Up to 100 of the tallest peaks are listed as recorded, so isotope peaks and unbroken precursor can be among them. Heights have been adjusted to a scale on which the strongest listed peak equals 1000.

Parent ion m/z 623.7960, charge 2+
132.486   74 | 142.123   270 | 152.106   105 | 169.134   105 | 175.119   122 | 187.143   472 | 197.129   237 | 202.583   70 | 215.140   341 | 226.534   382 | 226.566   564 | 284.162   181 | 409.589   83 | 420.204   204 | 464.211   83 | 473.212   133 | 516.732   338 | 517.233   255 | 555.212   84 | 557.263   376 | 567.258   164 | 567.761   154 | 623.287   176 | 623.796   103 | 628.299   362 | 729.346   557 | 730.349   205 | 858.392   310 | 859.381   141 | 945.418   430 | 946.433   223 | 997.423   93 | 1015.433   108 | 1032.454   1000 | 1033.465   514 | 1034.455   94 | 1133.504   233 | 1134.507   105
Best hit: LTSSETAHNMR
Certainty: secure
Competing matches: none
Molecular formula: C49H83N17O19S
Theoretical neutral mass: 1245.5772 Da
Share of listed intensity explained: 74%
Protein match: Elongation factor 2 (FOMPIDRAFT_1023239, S8E972)
Residues: 469-479
Cleavage: one end was not made by the enzyme
Order not shown by the fragments: N9-M10
Fragment matches:
y(1)	175.119
a(2)	187.143
b(2)-H2O	197.129
b(2)	215.140
b(3)-H2O	284.162
y(3)	420.204
y(8)-H2O++	464.211
y(8)++	473.212
y(9)++	516.732
y(9)++ isotope	517.233
y(4)	557.263
y(10)++	567.258
y(10)++ isotope	567.761
parent++	623.796
y(5)	628.299
y(6)	729.346
y(6) isotope	730.349
y(7)	858.392
y(8)	945.418
y(9)-NH3	1015.433
y(9)	1032.454
y(9) isotope	1033.465
y(10)	1133.504
y(10) isotope	1134.507

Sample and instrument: Organism(s): Fomitopsis pinicola. Digestion of the proteins employed trypsin. Analysis was carried out on Orbitrap Exploris 480.